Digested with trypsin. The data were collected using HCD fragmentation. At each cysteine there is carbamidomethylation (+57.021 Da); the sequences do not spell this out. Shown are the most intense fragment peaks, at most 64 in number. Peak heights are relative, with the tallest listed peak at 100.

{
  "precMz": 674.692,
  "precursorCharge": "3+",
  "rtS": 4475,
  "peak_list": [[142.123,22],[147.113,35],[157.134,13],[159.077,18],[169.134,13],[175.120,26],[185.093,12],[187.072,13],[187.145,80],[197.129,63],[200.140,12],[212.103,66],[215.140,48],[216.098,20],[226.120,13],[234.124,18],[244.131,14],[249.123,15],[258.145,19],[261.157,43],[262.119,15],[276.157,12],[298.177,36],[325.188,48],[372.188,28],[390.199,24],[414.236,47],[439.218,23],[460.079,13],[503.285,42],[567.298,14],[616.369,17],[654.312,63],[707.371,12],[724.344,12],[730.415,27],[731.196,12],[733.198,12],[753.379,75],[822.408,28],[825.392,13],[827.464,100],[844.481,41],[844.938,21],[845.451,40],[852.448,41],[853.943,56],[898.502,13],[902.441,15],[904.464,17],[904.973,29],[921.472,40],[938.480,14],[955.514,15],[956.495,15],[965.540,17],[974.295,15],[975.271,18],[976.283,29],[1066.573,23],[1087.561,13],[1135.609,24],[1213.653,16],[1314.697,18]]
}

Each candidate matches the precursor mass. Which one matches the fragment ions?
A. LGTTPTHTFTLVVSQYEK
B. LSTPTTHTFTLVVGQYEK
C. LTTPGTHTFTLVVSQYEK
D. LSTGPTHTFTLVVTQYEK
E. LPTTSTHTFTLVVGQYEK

Which one? C, LTTPGTHTFTLVVSQYEK.

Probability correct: 0.99
What each peak is: y(1) at 147.113, a(2) at 187.145, b(2)-H2O at 197.129, b(2) at 215.140, y(2)-H2O at 258.145, y(2) at 276.157, b(3)-H2O at 298.177, int(VVSQ) at 414.236, y(3) at 439.218, y(5) at 654.312, y(6) at 753.379, y(15)-H2O^2 at 844.938, y(7) at 852.448, y(15)^2 at 853.943, y(16)^2 at 904.464, y(16)^2 13C at 904.973, b(17)^2 at 938.480, b(9) at 956.495, y(8) at 965.540, y(9) at 1066.573, y(10) at 1213.653, y(11) at 1314.697